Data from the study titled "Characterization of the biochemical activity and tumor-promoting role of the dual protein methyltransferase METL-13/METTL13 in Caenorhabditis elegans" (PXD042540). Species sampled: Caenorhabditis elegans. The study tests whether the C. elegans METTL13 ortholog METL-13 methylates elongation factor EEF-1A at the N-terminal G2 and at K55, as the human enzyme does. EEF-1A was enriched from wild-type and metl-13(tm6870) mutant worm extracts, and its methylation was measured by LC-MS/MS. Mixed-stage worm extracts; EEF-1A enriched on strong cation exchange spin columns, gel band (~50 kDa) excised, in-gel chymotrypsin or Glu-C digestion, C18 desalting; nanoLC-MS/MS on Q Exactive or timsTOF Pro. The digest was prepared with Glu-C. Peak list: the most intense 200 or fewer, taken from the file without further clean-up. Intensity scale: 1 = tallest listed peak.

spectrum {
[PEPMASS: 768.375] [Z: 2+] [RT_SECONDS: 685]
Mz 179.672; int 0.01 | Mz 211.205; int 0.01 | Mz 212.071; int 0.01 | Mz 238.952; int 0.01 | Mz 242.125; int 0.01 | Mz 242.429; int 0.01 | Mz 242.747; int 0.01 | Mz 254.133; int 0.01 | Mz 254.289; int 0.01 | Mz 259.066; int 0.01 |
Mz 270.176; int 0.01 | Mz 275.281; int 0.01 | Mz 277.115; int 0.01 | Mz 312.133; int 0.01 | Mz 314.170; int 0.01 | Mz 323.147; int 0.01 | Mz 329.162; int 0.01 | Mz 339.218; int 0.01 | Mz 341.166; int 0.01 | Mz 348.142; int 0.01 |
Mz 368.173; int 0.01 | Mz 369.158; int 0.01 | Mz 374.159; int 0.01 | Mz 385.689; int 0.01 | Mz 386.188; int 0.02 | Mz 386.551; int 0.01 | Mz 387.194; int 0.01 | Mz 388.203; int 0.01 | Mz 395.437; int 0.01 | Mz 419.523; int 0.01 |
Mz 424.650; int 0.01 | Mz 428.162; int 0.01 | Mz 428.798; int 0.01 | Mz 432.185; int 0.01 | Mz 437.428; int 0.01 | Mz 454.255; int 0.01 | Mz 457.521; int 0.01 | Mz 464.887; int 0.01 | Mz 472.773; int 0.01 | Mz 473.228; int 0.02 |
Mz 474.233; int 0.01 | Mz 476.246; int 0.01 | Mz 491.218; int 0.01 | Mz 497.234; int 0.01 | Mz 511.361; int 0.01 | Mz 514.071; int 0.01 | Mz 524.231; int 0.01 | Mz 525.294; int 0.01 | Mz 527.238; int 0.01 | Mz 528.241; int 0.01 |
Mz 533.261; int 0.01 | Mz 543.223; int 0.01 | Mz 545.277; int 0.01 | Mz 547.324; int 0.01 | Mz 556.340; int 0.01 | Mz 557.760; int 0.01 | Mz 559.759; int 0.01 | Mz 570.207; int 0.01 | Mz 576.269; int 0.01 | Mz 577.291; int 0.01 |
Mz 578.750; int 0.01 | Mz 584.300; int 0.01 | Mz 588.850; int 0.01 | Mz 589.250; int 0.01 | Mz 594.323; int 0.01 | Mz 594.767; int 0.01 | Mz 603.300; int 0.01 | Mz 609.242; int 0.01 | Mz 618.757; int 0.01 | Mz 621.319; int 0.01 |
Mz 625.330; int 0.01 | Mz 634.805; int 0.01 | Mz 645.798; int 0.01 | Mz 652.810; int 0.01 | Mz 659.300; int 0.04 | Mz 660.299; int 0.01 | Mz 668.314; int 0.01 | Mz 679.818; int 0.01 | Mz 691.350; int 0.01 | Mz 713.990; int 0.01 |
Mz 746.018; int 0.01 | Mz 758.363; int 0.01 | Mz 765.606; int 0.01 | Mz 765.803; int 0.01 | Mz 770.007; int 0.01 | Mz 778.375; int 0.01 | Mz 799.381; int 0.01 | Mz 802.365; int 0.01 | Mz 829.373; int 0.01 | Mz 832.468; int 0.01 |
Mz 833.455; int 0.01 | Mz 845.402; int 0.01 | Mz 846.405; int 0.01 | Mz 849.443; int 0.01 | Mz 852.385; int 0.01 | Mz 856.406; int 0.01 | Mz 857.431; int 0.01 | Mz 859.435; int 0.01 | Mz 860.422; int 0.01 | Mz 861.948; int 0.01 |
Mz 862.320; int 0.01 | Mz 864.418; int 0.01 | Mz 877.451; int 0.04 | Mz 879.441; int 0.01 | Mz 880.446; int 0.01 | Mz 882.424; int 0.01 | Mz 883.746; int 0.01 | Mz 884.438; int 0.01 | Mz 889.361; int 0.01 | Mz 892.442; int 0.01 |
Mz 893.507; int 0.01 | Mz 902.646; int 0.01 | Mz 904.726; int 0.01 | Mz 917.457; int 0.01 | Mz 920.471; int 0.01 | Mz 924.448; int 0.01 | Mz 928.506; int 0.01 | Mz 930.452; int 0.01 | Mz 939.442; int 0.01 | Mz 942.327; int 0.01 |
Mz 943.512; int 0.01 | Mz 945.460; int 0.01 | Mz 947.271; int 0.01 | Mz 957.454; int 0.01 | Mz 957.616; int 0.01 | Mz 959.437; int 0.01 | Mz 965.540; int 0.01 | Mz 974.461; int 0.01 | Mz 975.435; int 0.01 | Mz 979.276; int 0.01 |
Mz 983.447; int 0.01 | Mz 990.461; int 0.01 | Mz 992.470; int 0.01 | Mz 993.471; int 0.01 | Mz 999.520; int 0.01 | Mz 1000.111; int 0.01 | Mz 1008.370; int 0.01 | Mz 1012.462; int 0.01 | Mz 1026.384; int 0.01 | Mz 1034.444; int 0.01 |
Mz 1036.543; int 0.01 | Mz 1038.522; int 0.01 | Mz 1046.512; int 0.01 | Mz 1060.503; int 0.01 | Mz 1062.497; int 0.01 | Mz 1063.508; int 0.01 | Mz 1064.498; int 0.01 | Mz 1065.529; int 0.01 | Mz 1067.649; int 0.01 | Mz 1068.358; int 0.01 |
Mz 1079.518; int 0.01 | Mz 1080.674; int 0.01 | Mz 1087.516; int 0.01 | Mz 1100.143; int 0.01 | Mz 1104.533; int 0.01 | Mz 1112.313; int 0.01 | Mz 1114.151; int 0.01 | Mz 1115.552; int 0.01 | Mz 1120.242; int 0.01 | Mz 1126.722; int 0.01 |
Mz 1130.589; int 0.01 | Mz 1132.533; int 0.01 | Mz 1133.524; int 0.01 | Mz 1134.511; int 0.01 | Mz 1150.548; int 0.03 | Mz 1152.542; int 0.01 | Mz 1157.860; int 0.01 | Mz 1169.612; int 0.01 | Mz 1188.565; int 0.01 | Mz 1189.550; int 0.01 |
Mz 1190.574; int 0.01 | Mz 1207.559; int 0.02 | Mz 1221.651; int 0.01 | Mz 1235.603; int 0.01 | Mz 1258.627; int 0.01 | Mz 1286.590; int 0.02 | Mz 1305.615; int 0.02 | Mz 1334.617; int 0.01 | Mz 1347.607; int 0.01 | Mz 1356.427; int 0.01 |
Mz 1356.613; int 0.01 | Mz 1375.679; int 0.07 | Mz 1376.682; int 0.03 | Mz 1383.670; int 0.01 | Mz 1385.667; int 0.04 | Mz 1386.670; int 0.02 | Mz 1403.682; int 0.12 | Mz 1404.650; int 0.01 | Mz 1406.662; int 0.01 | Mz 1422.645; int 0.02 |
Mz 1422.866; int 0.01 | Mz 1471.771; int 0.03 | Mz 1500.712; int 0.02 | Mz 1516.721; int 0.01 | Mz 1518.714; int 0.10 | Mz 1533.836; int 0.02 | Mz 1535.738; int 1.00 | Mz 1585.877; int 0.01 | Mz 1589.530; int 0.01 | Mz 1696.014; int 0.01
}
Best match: ISM(+15.99)KTNSVDASGPVN
Reliability: 0.99
Runners-up: none in contention
Modified residues: oxidation on M3
From protein: Inositol polyphosphate-related phosphatase domain-containing protein (inpp-1, G5EGN9)
Location: 418-432
Precursor neutral mass: 1534.735 Da
Order taken from the database: none
Fragment annotation: y5 at 473.23, y7 at 659.30, y8 at 758.36, y9 at 845.40, y10 at 959.44, y11 at 1060.50, y12 at 1188.57, y13^2 at 668.31, y14 at 1422.65, b4 at 476.25, b5 at 577.29, b6 at 691.35, b7 at 778.38, b8 at 877.45, b9 at 992.47, b10 at 1063.51, b11 at 1150.55, b12 at 1207.56, b13^2 at 652.81, b14 at 1403.68, y6-17 at 527.24, y14-18 at 1404.65, b8-18 at 859.44, b8-17 at 860.42, b9-18 at 974.46, b9-17 at 975.44, b11-18 at 1132.53, b11-17 at 1133.52, b12-18 at 1189.55, b13-18 at 1286.59, b14-18 at 1385.67, a8 at 849.44, a14 at 1375.68, p at 1535.74, y5 13C at 474.23, y6-17 13C at 528.24, y7 13C at 660.30, y9 13C at 846.41, b9 13C at 993.47, a14 13C at 1376.68, b14-18 13C at 1386.67